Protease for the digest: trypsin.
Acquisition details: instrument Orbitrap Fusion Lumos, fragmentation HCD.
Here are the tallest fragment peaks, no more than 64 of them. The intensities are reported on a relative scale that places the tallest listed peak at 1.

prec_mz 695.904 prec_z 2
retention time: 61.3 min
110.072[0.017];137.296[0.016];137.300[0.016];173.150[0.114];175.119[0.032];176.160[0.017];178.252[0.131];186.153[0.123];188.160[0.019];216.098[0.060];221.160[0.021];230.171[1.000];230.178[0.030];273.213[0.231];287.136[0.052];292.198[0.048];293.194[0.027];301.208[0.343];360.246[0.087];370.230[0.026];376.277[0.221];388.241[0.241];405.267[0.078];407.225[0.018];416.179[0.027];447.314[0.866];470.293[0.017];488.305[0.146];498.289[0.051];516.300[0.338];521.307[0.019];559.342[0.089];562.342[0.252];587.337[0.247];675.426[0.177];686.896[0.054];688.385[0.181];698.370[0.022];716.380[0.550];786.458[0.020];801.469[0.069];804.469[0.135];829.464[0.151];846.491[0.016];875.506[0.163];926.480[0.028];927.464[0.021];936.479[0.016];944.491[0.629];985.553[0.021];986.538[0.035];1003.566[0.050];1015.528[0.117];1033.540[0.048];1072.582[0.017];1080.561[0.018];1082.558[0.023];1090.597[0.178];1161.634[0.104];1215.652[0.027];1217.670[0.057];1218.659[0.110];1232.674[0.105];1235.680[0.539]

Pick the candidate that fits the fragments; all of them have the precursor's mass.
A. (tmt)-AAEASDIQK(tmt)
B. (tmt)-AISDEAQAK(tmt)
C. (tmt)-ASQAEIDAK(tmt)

Option C.

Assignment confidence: 0.99
Interpreted peaks: 230.171 -> tag ion; 447.314 -> y2; 944.491 -> b7; 716.380 -> b5; 301.208 -> b1; 516.300 -> b3; 562.342 -> y3; 587.337 -> b4; 388.241 -> b2; 273.213 -> a1; 376.277 -> y1; 688.385 -> a5; 1090.597 -> y8; 675.426 -> y4; 875.506 -> y6; 829.464 -> b6; 488.305 -> a3; 804.469 -> y5; 1015.528 -> b8; 559.342 -> a4; 360.246 -> a2; 801.469 -> a6; 216.098 -> internal SQ; 686.896 -> precursor-18^2; 287.136 -> internal SQA; 498.289 -> b3-18; 1003.566 -> y7; 986.538 -> y7-17; 926.480 -> b7-18; 416.179 -> internal SQAE; 370.230 -> b2-18; 698.370 -> b5-18; 985.553 -> y7-18; 927.464 -> b7-17; 786.458 -> y5-18; 1072.582 -> y8-18